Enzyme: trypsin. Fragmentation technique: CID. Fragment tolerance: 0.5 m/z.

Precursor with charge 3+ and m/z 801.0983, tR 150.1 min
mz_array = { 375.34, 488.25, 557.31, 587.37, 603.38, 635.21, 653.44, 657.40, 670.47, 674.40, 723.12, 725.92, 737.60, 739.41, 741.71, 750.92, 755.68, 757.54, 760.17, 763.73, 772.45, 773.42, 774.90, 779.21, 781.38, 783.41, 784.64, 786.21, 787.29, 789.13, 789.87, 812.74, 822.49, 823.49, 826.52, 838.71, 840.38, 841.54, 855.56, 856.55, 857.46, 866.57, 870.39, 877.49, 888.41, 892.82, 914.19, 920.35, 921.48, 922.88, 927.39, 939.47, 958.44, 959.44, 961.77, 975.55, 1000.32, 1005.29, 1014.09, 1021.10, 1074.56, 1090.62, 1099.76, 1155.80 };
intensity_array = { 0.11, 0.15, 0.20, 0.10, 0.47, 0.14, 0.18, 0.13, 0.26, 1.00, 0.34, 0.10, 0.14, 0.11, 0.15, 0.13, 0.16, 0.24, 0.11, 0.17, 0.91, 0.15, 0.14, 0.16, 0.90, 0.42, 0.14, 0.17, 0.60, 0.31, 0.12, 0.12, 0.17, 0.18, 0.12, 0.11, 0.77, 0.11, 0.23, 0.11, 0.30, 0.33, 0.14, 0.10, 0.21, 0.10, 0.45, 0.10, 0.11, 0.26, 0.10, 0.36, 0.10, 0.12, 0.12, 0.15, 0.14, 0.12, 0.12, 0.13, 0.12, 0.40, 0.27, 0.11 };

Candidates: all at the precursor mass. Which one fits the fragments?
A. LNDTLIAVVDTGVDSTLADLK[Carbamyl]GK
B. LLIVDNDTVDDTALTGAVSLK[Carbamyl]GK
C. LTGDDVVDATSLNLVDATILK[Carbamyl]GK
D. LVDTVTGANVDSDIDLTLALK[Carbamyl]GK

The answer is A.

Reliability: probable
Peak identities: 375.34 -> y3, 488.25 -> y4, 557.31 -> b5, 603.38 -> y5, 653.44 -> b6-NH3 or y19^3, 657.40 -> y6-NH3, 670.47 -> b6, 674.40 -> y6, 757.54 -> b15^2, 781.38 -> y15^2, 787.29 -> y7, 823.49 -> b8-NH3, 840.38 -> b8, 841.54 -> b8 isotope, 866.57 -> y17^2, 888.41 -> y8, 921.48 -> b9-H2O, 939.47 -> b9, 975.55 -> y9, 1014.09 -> b20^2, 1090.62 -> y10, 1099.76 -> b21^2, 1155.80 -> b11